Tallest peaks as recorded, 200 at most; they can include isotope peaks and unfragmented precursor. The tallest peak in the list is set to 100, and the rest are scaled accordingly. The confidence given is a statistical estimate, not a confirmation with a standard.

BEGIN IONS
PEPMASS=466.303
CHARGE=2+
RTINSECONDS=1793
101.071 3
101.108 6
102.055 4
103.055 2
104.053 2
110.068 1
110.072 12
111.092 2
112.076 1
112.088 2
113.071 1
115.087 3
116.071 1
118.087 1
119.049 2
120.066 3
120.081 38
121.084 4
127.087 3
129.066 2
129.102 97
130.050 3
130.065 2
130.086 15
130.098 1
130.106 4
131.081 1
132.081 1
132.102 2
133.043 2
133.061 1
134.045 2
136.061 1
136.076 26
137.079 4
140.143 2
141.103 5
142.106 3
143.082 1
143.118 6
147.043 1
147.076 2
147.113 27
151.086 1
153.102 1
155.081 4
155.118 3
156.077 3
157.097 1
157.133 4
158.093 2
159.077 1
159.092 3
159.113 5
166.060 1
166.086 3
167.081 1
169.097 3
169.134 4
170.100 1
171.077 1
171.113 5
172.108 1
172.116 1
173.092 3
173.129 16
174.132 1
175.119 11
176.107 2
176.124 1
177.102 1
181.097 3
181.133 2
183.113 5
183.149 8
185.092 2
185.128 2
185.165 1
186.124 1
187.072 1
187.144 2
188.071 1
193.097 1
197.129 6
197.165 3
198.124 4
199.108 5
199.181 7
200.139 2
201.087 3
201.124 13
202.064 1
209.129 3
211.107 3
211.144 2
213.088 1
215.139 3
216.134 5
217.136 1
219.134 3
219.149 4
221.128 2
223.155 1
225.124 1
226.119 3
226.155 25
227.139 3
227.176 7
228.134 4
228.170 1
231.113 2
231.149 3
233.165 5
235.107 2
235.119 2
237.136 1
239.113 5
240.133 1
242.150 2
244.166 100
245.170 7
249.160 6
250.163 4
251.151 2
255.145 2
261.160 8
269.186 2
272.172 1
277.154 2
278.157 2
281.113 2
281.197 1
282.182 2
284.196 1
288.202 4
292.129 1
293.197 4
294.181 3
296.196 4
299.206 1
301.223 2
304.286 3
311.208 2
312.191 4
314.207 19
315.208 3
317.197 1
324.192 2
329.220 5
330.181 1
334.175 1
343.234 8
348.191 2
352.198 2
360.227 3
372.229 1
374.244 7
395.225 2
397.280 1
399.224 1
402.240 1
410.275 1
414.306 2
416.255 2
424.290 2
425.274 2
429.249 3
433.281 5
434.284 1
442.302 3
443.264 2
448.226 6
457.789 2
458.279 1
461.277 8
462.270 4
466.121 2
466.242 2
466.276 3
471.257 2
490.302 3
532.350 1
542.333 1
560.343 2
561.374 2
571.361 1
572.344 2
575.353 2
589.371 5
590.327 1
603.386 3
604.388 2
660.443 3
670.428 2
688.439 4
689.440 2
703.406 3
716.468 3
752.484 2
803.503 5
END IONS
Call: KSILFVPK (prob. 0.99)
Modifications: none; Intensity explained: 51%; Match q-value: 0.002; Measured neutral mass: 930.591 Da; Termini: one end was not made by the enzyme
Ions assigned: [(147.113, "y1"), (244.166, "y2"), (343.234, "y3"), (490.302, "y4"), (603.386, "y5"), (716.468, "y6"), (803.503, "y7"), (216.134, "b2"), (329.220, "b3"), (442.302, "b4"), (589.371, "b5"), (688.439, "b6"), (129.102, "y1-H2O"), (130.086, "y1-NH3"), (226.155, "y2-H2O"), (227.139, "y2-NH3"), (198.124, "b2-H2O"), (199.108, "b2-NH3"), (311.208, "b3-H2O"), (312.191, "b3-NH3"), (424.290, "b4-H2O"), (425.274, "b4-NH3"), (571.361, "b5-H2O"), (572.344, "b5-NH3"), (670.428, "b6-H2O"), (101.108, "a1"), (301.223, "a3"), (414.306, "a4"), (561.374, "a5"), (660.443, "a6"), (457.789, "parent-NH3 2+"), (296.196, "internal SIL-H2O"), (314.207, "internal SIL"), (360.227, "internal LFV"), (374.244, "internal ILF"), (461.277, "internal SILF"), (120.081, "imm F"), (121.084, "imm F iso1"), (217.136, "b2 iso1"), (245.170, "y2 iso1"), (315.208, "internal SIL iso1"), (604.388, "y5 iso1"), (689.440, "b6 iso1")]

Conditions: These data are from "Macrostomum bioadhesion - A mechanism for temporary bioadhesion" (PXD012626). The biological source of the sample is Macrostomum lignano. Sample conditions: strain: DV1. Digested with trypsin. Acquisition: HCD on Q Exactive.